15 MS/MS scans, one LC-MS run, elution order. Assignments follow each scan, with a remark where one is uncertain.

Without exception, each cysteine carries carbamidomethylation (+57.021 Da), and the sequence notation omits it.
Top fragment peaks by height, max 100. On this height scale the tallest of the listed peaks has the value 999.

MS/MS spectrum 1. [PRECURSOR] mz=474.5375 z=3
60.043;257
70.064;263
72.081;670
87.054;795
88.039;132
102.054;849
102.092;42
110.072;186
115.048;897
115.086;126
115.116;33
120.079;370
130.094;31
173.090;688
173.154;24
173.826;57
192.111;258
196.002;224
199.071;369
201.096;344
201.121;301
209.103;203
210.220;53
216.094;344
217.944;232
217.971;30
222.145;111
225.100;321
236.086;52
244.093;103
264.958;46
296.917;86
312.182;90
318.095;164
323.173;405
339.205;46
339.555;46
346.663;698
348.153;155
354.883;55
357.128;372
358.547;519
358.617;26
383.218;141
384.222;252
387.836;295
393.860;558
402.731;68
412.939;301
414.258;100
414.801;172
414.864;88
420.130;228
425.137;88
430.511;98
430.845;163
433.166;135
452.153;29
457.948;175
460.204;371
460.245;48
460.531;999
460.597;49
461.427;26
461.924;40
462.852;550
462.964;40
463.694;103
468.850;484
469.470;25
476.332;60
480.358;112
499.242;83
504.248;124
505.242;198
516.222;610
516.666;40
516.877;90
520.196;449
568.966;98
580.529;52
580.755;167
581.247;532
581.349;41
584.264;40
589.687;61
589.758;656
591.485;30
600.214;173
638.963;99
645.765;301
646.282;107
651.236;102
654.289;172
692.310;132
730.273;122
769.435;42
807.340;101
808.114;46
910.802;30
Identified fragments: [(383.218, "y3"), (192.111, "y3^2"), (692.310, "y6"), (346.663, "y6^2"), (807.340, "y7"), (516.222, "y9^2"), (589.758, "y10^2"), (654.289, "y11^2"), (244.093, "b2"), (730.273, "b6"), (520.196, "b9^2"), (463.694, "y8-H2O^2"), (580.755, "y10-H2O^2"), (581.247, "y10-NH3^2"), (645.765, "y11-NH3^2"), (87.054, "a1"), (216.094, "a2"), (88.039, "imm(D)"), (102.054, "imm(E)"), (110.072, "imm(H)"), (120.079, "imm(F)")]
ID: [Carbamyl]-AEFSHDGHDHAR, 0.85
Backbone bonds with an ion: 6 of 11
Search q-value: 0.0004

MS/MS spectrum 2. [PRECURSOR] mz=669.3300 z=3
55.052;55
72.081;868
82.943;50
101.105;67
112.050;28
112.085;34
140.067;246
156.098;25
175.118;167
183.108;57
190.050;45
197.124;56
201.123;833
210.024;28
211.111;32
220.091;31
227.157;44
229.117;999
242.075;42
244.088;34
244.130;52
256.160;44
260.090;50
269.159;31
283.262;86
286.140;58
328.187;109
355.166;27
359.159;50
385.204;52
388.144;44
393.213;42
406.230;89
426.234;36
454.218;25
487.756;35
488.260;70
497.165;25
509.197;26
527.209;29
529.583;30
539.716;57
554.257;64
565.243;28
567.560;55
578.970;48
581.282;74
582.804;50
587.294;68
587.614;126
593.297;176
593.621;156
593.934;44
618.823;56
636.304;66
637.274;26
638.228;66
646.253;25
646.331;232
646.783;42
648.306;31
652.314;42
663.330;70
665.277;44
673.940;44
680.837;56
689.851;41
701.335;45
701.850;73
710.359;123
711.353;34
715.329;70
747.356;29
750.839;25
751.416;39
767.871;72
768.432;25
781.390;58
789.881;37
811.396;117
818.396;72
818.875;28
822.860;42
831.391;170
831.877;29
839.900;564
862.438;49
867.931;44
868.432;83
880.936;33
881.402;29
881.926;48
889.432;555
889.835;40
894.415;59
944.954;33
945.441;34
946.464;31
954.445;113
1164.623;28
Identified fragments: [(175.118, "y1"), (406.230, "y6^2"), (487.756, "y7^2"), (646.331, "y10^2"), (710.359, "y11^2"), (767.871, "y12^2"), (811.396, "y13^2"), (839.900, "y14^2"), (889.432, "y15^2"), (636.304, "y16^3"), (229.117, "b2"), (328.187, "b3"), (385.204, "b4"), (715.329, "b7"), (701.850, "y11-NH3^2"), (831.391, "y14-NH3^2"), (944.954, "y16-H2O^2"), (945.441, "y16-NH3^2"), (211.111, "b2-H2O"), (201.123, "a2"), (663.330, "p-H2O^3"), (242.075, "int. GSD-H2O"), (244.130, "int. VGS"), (260.090, "int. GSD"), (269.159, "int. PK[Carbamyl]"), (286.140, "int. EVG"), (359.159, "int. VGSD"), (388.144, "int. GSDQ"), (72.081, "imm(V)")]
ID: VEVGSDQGPYYPK[Carbamyl]RPDR, 0.65

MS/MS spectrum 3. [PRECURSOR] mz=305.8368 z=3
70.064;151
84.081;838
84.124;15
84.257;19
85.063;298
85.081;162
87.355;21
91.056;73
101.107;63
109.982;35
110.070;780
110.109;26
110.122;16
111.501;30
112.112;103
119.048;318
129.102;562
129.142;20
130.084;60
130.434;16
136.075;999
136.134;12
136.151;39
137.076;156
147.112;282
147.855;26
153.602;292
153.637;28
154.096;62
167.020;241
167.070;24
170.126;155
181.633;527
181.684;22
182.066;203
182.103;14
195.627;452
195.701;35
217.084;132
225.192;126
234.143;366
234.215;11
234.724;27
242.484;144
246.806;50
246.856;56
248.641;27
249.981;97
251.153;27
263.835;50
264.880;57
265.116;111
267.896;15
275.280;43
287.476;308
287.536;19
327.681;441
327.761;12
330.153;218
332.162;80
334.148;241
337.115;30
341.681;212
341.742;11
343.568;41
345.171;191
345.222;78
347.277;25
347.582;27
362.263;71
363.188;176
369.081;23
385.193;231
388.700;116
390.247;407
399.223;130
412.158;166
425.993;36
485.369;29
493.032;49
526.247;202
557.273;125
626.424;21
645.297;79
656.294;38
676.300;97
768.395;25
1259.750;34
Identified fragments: [(147.112, "y1"), (234.143, "y2"), (363.188, "y3"), (526.247, "y4"), (332.162, "y5^2"), (388.700, "y6^2"), (390.247, "b3"), (195.627, "b3^2"), (341.681, "b5^2"), (385.193, "b6^2"), (129.102, "y1-H2O"), (130.084, "y1-NH3"), (345.171, "y3-H2O"), (645.297, "y5-H2O"), (112.112, "a1"), (225.192, "a2"), (84.081, "imm(K-NH3)"), (101.107, "imm(K)"), (110.070, "imm(H)"), (136.075, "imm(Y)")]
ID: [Delta:H(2)C(2)]-LLHYESK, 0.90
Backbone bonds with an ion: 6 of 6
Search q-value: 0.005

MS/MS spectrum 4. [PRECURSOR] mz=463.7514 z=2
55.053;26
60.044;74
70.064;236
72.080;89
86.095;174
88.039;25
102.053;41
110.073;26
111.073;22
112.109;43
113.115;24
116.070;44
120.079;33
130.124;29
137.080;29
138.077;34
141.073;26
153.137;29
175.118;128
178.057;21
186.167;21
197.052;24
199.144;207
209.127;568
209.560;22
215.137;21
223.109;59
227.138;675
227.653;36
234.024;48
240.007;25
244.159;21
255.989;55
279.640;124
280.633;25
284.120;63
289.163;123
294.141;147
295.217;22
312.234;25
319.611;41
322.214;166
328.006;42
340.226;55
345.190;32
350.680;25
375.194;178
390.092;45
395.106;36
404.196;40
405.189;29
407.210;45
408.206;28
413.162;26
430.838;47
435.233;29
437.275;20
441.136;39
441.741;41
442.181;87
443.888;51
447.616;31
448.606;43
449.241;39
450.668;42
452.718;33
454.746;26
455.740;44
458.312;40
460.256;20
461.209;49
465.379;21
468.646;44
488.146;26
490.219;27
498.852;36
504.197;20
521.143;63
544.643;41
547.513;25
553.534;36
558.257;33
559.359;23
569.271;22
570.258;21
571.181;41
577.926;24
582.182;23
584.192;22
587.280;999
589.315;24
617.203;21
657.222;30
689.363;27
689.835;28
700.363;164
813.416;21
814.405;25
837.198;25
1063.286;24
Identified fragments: none made
ID: none found

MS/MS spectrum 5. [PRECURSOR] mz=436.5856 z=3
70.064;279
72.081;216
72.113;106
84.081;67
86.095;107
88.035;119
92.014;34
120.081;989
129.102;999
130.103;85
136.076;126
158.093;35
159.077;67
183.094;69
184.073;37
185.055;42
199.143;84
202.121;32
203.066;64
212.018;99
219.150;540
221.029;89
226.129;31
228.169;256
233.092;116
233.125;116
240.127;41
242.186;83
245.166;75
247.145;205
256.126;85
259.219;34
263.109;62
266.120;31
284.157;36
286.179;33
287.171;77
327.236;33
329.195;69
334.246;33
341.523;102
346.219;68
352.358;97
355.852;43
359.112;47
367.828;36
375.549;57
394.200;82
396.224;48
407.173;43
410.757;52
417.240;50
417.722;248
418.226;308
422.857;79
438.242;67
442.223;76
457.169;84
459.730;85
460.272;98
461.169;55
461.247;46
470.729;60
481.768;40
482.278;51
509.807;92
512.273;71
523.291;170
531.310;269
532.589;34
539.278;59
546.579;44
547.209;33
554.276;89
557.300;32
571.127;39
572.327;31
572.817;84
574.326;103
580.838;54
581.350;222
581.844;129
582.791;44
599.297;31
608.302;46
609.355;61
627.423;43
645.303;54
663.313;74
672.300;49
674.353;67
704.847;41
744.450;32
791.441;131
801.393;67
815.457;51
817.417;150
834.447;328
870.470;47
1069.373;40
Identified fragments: [(461.247, "y3"), (574.326, "y4"), (834.447, "y6"), (417.722, "y6^2"), (531.310, "y8^2"), (580.838, "y9^2"), (247.145, "b2"), (346.219, "b3"), (286.179, "b5^2"), (481.768, "b8^2"), (158.093, "y1-NH3"), (329.195, "y2-NH3"), (557.300, "y4-NH3"), (817.417, "y6-NH3"), (572.327, "y9-NH3^2"), (219.150, "a2"), (327.236, "int. VVK"), (70.064, "imm(P)"), (72.081, "imm(V)"), (84.081, "imm(K-NH3)"), (86.095, "imm(L/I)"), (120.081, "imm(F)"), (136.076, "imm(Y)")]
ID: FVVKPYLDK[Carbamyl]R, 0.90
Backbone bonds with an ion: 8 of 9
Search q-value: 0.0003

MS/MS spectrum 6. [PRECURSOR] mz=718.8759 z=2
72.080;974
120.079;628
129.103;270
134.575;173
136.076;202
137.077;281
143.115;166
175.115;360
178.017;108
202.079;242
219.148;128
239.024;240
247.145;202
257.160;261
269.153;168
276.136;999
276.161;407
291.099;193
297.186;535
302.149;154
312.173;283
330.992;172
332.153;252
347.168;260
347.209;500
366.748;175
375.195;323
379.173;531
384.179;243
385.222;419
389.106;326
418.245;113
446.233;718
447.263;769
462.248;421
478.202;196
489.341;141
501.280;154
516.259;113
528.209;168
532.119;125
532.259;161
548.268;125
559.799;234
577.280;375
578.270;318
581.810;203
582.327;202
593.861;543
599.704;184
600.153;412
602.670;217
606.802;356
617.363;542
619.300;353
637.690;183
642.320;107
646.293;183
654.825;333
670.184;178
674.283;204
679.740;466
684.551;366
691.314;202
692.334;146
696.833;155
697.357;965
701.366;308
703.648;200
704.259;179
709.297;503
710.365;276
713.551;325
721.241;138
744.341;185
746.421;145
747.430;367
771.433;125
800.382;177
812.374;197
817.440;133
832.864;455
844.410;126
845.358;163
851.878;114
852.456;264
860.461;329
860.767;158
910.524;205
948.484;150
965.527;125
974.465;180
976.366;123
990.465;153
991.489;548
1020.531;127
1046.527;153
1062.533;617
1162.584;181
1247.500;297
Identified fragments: [(175.115, "y1"), (276.161, "y2"), (447.263, "y3"), (617.363, "y5"), (746.421, "y6"), (860.461, "y7"), (991.489, "y8"), (1062.533, "y9"), (654.825, "y11^2"), (276.136, "b3"), (375.195, "b4"), (446.233, "b5"), (577.280, "b6"), (691.314, "b7"), (990.465, "b10"), (974.465, "y8-NH3"), (674.283, "b7-NH3"), (418.245, "a5"), (710.365, "p-NH3^2"), (302.149, "int. VAM"), (72.080, "imm(V)"), (120.079, "imm(F)")]
ID: AGFVAMNEGLK[Carbamyl]TR, 0.90
Backbone bonds with an ion: 10 of 12
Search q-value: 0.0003

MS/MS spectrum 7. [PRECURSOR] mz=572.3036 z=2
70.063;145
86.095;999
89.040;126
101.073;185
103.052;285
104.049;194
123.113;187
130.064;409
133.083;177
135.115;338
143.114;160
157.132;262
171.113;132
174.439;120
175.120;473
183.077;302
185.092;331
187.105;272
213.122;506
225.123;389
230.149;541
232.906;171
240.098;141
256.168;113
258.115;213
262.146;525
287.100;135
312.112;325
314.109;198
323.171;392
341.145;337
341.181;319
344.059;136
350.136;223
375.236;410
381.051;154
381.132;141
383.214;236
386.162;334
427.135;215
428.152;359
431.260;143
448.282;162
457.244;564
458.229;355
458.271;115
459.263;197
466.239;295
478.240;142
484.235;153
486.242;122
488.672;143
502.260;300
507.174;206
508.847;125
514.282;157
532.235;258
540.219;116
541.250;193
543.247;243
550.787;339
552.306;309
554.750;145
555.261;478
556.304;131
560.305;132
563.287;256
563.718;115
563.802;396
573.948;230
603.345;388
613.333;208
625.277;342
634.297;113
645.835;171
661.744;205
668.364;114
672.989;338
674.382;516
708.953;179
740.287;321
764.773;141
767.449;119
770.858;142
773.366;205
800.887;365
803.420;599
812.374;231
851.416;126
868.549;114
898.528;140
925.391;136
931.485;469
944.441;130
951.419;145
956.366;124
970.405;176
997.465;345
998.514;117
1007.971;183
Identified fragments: [(175.120, "y1"), (375.236, "y3"), (603.345, "y5"), (674.382, "y6"), (803.420, "y7"), (931.485, "y8"), (466.239, "y8^2"), (213.122, "b2"), (341.181, "b3"), (457.244, "y8-H2O^2"), (323.171, "b3-H2O"), (563.802, "p-NH3^2"), (86.095, "imm(L/I)")]
ID: [Formyl]-IAQEADLLSR, 0.85
Backbone bonds with an ion: 6 of 9
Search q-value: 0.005

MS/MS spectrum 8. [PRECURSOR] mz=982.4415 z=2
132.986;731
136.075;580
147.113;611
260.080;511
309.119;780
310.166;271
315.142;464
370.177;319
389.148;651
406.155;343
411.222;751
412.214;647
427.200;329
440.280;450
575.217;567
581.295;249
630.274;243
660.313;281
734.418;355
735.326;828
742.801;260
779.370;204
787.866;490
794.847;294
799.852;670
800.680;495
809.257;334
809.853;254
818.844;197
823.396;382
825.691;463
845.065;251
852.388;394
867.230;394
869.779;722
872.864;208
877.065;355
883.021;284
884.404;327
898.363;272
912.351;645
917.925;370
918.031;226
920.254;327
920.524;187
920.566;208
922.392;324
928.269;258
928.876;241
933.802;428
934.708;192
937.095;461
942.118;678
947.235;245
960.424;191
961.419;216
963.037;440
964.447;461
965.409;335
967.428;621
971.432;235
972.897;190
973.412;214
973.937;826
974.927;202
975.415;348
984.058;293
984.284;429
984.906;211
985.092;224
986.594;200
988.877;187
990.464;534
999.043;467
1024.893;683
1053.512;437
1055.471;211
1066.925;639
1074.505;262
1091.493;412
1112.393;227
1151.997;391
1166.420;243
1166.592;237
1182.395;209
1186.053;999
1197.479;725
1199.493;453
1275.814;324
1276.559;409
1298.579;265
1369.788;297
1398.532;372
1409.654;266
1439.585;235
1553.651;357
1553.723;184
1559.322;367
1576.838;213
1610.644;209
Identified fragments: none made
ID: no confident match

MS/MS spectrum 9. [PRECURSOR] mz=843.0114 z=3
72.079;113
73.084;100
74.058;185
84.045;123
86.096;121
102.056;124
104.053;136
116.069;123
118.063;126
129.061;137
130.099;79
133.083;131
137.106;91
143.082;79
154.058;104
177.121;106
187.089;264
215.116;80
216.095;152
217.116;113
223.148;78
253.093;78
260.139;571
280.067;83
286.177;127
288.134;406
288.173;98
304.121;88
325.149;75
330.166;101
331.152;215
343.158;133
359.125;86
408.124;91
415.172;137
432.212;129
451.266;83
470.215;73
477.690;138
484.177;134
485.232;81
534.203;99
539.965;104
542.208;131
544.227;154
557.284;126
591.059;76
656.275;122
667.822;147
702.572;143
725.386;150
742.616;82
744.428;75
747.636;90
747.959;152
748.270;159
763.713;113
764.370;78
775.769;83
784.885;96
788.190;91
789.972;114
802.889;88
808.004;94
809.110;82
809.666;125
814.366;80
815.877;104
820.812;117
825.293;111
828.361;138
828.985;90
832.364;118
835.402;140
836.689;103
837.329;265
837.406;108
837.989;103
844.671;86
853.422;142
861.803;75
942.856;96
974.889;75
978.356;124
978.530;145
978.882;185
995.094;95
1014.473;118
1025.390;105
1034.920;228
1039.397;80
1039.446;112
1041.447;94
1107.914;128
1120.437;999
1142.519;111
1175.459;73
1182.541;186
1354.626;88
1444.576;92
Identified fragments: none made
ID: no confident match

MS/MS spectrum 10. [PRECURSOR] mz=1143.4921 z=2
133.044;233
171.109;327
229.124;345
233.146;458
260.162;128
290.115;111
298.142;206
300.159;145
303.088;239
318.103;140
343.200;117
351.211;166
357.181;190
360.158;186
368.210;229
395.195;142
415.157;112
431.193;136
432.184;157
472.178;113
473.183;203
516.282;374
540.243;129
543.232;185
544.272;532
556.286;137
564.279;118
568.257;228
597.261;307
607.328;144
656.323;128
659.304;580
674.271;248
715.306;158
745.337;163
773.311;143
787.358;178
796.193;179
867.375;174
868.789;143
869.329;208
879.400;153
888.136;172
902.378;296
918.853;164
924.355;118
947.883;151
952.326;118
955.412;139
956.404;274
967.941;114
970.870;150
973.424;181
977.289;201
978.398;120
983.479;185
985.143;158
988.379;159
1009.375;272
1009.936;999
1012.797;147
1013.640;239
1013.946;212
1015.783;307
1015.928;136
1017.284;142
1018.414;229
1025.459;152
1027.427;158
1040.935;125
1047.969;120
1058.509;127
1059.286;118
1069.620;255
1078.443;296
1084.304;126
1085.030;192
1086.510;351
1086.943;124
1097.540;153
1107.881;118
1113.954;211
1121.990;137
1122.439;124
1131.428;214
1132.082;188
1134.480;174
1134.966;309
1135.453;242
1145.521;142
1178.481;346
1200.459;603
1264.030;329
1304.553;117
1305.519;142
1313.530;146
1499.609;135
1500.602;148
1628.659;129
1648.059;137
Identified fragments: [(233.146, "y2"), (988.379, "y8"), (1200.459, "y10"), (1313.530, "y11"), (1499.609, "y13"), (171.109, "b2"), (300.159, "b3"), (431.193, "b4"), (544.272, "b5"), (659.304, "b6"), (787.358, "b8"), (902.378, "b9"), (973.424, "b10"), (1086.510, "b11"), (432.184, "y4-H2O"), (955.412, "b10-H2O"), (516.282, "a5"), (1058.509, "a11"), (1134.480, "p-H2O^2"), (1134.966, "p-NH3^2"), (360.158, "int. MID"), (1500.602, "y13 13C")]
ID: LGEMIDGADALPDCNELGCTL and a sodium ion in place of a proton (+21.982 Da), position not fixed by the fragments, 0.90

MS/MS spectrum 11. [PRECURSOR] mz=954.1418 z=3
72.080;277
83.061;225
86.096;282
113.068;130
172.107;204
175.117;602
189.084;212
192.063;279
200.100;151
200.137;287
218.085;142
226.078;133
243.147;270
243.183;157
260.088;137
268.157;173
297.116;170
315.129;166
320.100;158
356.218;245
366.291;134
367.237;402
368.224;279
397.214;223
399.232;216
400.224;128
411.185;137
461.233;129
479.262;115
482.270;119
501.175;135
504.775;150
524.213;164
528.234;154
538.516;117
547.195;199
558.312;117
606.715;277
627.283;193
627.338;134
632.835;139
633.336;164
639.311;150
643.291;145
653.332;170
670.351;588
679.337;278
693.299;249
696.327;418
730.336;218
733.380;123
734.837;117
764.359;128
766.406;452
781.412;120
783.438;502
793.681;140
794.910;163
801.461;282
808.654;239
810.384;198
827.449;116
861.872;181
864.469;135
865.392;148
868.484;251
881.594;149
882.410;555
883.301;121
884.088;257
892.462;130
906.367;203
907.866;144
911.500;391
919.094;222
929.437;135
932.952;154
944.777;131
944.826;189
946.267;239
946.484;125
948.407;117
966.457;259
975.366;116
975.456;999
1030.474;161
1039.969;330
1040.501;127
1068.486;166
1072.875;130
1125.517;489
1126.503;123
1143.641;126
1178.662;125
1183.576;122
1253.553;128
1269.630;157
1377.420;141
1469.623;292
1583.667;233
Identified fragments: [(175.117, "y1"), (639.311, "y5"), (696.327, "y6"), (882.410, "y7"), (1068.486, "y8"), (1125.517, "y9"), (1253.553, "y10"), (627.283, "y10^2"), (1469.623, "y12"), (1583.667, "y13"), (975.456, "y17^2"), (243.147, "b2"), (670.351, "b6"), (783.438, "b7"), (911.500, "b8"), (504.775, "b9^2"), (1178.662, "b11"), (865.392, "y7-NH3"), (966.457, "y17-H2O^2"), (1030.474, "y18-H2O^2"), (653.332, "b6-NH3"), (766.406, "b7-NH3"), (260.088, "int. GSD"), (297.116, "int. NEA-H2O"), (315.129, "int. NEA"), (72.080, "imm(V)"), (86.096, "imm(L/I)")]
ID: [Carbamyl]-AKLNEAIQPGLVNTDQGWWGSDYVR, 0.70 / AK[Carbamyl]LNEAIQPGLVNTDQGWWGSDYVR, 0.10

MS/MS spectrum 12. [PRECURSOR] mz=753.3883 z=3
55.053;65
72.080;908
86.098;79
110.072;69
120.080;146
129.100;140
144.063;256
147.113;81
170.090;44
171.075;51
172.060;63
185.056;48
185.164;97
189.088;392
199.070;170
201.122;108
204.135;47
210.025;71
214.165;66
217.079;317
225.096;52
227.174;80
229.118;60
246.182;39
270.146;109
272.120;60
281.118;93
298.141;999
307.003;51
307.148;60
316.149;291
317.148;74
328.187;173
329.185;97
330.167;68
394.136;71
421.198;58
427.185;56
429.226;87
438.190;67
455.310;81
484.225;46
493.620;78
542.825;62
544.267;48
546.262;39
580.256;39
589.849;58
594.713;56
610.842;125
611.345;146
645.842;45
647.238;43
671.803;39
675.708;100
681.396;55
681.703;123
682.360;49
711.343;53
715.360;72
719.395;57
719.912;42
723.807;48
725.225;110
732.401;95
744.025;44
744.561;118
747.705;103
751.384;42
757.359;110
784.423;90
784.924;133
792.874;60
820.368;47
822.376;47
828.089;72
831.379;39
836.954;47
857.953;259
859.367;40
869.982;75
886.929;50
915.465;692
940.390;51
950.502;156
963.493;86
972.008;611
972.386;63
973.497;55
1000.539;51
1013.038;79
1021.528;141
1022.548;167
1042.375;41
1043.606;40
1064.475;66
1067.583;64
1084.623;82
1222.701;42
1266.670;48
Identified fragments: [(147.113, "y1"), (246.182, "y2"), (1084.623, "y10"), (542.825, "y10^2"), (611.345, "y11^2"), (784.423, "y14^2"), (857.953, "y15^2"), (915.465, "y16^2"), (972.008, "y17^2"), (1021.528, "y18^2"), (217.079, "b2"), (316.149, "b3"), (429.226, "b4"), (544.267, "b5"), (822.376, "b7"), (963.493, "y17-NH3^2"), (1013.038, "y18-NH3^2"), (199.070, "b2-H2O"), (298.141, "b3-H2O"), (820.368, "b15-H2O^2"), (189.088, "a2"), (747.705, "p-NH3^3"), (201.122, "int. TV"), (229.118, "int. LD"), (328.187, "int. VLD"), (330.167, "int. SEL"), (72.080, "imm(V)"), (86.098, "imm(L/I)"), (110.072, "imm(H)"), (120.080, "imm(F)"), (784.924, "y14^2 13C")]
ID: DTVLDFMQSHPVASELK[Carbamyl]AVK, 0.40

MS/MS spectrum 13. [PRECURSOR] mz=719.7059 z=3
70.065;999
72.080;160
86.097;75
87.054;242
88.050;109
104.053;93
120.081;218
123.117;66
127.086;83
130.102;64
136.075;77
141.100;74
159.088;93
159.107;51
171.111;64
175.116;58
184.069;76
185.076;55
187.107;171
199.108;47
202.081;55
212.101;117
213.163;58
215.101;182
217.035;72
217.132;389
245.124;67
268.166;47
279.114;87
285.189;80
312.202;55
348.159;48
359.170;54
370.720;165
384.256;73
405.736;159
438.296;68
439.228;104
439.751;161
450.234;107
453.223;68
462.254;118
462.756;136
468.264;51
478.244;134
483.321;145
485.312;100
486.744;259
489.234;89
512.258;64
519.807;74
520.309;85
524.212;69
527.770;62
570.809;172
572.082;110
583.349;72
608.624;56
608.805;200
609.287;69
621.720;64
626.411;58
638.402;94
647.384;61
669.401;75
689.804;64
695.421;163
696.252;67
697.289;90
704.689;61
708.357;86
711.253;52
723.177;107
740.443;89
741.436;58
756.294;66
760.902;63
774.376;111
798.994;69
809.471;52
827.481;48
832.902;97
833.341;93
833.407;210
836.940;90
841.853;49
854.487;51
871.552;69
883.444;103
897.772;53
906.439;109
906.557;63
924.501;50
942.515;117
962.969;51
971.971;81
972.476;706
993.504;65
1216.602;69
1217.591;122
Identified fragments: [(175.116, "y1"), (439.228, "y3"), (774.376, "y6"), (972.476, "y8"), (486.744, "y8^2"), (1216.602, "y10"), (608.805, "y10^2"), (285.189, "b2"), (384.256, "b3"), (483.321, "b4"), (669.401, "b5"), (740.443, "b6"), (370.720, "b6^2"), (827.481, "b7"), (268.166, "b2-NH3"), (809.471, "b7-H2O"), (405.736, "b7-NH3^2"), (924.501, "b8-NH3"), (462.254, "b8-H2O^2"), (462.756, "b8-NH3^2"), (359.170, "int. NPF"), (70.065, "imm(P)"), (72.080, "imm(V)"), (86.097, "imm(L/I)"), (87.054, "imm(N)"), (120.081, "imm(F)"), (136.075, "imm(Y)")]
ID: [Carbamyl]-IKVVWASNPFPTTSFTYR, 0.55 / IK[Carbamyl]VVWASNPFPTTSFTYR, 0.35

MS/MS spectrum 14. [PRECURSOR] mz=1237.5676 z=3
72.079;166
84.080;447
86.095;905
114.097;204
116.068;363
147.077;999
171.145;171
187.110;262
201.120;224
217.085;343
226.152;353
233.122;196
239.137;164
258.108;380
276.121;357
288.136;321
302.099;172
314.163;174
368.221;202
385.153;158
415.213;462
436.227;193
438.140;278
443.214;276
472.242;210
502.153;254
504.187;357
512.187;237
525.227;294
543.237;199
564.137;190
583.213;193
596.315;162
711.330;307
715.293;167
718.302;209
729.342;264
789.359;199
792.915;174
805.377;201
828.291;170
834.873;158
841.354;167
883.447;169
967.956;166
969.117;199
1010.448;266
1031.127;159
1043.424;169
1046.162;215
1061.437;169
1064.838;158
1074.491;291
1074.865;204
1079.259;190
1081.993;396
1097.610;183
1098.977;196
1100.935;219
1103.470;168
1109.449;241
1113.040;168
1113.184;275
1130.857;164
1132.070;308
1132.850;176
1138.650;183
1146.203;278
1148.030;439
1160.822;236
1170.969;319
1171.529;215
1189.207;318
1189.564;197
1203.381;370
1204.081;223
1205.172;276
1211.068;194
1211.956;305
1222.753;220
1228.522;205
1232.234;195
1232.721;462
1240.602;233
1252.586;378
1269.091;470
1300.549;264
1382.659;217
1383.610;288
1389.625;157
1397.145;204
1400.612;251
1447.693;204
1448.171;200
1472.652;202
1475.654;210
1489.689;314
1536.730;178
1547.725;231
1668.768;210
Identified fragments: [(147.077, "y1"), (276.121, "y2"), (1240.602, "y23^2"), (1269.091, "y24^2"), (1447.693, "y27^2"), (201.120, "b2"), (718.302, "b7"), (1061.437, "b10"), (1098.977, "b21^2"), (1397.145, "b27^2"), (1668.768, "b32^2"), (258.108, "y2-H2O"), (1043.424, "b10-H2O"), (1300.549, "b13-H2O"), (443.214, "int. DVVE"), (72.079, "imm(V)"), (84.080, "imm(K-NH3)"), (86.095, "imm(L/I)")]
ID: VTDGMDVVEDIGSVPTDSNDKPVSDVVLESVDVEQ and a sodium ion in place of a proton (+21.982 Da), position not fixed by the fragments, 0.40

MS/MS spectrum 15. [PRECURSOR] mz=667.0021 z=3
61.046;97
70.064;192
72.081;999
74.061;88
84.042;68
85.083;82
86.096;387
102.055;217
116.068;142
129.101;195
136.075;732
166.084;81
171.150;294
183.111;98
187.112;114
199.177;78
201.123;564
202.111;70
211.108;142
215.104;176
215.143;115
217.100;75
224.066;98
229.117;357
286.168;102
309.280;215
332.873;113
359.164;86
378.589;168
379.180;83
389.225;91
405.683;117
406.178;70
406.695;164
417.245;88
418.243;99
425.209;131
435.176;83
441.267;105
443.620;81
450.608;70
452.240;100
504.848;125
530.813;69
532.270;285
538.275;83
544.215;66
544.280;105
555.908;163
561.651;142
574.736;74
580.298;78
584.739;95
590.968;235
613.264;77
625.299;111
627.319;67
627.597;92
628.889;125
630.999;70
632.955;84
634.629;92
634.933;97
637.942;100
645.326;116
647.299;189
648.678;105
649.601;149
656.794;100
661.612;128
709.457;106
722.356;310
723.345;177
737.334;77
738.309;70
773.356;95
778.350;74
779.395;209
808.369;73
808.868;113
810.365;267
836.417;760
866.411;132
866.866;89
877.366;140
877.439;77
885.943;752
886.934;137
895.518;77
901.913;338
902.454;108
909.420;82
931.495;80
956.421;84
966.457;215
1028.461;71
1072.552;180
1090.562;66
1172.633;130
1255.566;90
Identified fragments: [(417.245, "y3"), (532.270, "y4"), (647.299, "y5"), (810.365, "y6"), (405.683, "y6^2"), (909.420, "y7"), (966.457, "y8"), (836.417, "y14^2"), (885.943, "y15^2"), (590.968, "y15^3"), (229.117, "b2"), (1090.562, "b10"), (877.439, "y15-NH3^2"), (211.108, "b2-H2O"), (902.454, "b8-H2O"), (1072.552, "b10-H2O"), (1172.633, "b11-NH3"), (102.055, "a1"), (201.123, "a2"), (72.081, "imm(V)"), (74.061, "imm(T)"), (86.096, "imm(L/I)"), (136.075, "imm(Y)")]
ID: EVVDLLQTLGVYDDIER with a sodium ion in place of a proton (+21.982 Da) (unlocalised), 0.90

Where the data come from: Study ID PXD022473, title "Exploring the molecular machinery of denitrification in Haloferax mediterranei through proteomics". Sample source (organism): Haloferax mediterranei ATCC 33500. Recorded for this sample: strain: R-4 (ATCC 33500); material: membrane fraction (detergent micelles); genotype: wild type; treatment: anaerobic with 50 mM nitrate (denitrifying); time: 6 days anaerobic incubation; medium: 20% salt water with 0.5% yeast extract; extract: Triton X-100 solubilised membrane proteins; method: reversed-phase peptide LC, positive ESI QTOF, Auto MS/MS. Digestion of the proteins employed trypsin. Method used for fragmentation: CID.